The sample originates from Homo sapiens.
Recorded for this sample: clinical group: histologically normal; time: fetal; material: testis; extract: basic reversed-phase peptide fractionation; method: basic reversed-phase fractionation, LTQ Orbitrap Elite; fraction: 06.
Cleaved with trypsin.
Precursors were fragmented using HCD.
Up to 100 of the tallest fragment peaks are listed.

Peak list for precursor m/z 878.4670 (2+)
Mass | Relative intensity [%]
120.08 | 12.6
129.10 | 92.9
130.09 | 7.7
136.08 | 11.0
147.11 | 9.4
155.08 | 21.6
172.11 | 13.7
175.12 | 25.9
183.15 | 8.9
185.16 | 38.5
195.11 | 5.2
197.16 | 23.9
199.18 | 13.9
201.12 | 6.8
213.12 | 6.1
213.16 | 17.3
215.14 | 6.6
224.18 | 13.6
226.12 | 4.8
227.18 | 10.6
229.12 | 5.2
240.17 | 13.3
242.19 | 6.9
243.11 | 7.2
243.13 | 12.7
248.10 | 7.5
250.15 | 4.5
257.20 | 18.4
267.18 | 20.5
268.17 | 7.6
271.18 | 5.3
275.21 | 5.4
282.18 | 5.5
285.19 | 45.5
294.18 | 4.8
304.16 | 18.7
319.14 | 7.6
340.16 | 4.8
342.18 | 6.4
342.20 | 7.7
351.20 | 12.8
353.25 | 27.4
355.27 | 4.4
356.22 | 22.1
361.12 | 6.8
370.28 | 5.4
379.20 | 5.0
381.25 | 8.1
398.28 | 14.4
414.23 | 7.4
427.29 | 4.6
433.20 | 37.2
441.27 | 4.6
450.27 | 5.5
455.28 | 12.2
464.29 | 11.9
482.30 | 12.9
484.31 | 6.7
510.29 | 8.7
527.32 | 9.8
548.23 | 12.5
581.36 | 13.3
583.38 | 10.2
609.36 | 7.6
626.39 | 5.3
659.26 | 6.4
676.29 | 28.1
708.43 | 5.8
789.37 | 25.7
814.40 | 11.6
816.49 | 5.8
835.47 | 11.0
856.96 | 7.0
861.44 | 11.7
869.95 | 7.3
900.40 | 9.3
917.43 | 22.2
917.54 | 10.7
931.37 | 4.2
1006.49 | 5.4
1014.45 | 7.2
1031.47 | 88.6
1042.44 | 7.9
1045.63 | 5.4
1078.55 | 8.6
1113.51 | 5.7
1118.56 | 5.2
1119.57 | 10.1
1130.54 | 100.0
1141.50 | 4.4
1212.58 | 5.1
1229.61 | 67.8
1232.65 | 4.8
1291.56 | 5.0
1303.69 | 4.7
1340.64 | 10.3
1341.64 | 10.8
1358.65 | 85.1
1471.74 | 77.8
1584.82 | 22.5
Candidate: [+43.0058]-KILEVVNQIQDEER - 99%
Modifications: carbamylation on the N-terminus; Chemical formula: C74H126N22O27; Precursor mass error: +1.8 ppm; Protein: Endonuclease domain-containing 1 protein (ENDOD1, O94919); Protein's organism: Homo sapiens; Measured neutral mass: 1754.919 Da; Residues the ladder does not order: none
Peaks accounted for:
ion	m/z
b1	172.11
y1	175.12
internal IL-CO	199.18
internal EV-CO	201.12
internal LE-CO	215.14
internal IL	227.18
internal EV	229.12
internal NQ	243.11
internal LE	243.13
a2	257.20
b2-H2O	267.18
b2-NH3	268.17
b2	285.19
y2	304.16
internal VNQ	342.18
internal LEV	342.20
internal ILE	356.22
a3	370.28
b3-NH3	381.25
b3	398.28
y3	433.20
internal LEVV	441.27
internal ILEV	455.28
b4-NH3	510.29
b4	527.32
y4	548.23
b5-NH3	609.36
b5	626.39
y5-NH3	659.26
y5	676.29
b6-NH3	708.43
y6	789.37
prec-NH3++	869.95
y7-NH3	900.40
y7	917.43
y8-NH3	1014.45
y8	1031.47
y9-NH3	1113.51
y9	1130.54
y10-NH3	1212.58
y10	1229.61
y11-H2O	1340.64
y11-NH3	1341.64
y11	1358.65
y12	1471.74
y13	1584.82